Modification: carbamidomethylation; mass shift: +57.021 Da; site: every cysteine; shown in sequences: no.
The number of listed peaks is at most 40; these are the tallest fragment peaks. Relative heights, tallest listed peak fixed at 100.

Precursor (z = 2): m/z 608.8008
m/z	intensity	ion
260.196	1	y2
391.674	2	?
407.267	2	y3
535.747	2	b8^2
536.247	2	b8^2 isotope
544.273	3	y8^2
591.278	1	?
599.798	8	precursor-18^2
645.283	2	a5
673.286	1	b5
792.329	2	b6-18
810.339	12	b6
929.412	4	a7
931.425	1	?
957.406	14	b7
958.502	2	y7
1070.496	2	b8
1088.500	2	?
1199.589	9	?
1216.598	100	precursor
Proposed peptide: EEEREHFLK (prob. 0.99)
Formula: C53H81N15O18
Explained intensity: 92%
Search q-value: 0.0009
Precursor neutral mass: 1215.587 Da
Termini: one end was not made by the enzyme

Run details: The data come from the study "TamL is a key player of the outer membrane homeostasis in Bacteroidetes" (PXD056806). The sample analysed here came from Flavobacterium johnsoniae. Experimental condition: medium: CYE medium. Protein digestion was performed with trypsin. The data come from timsTOF Pro.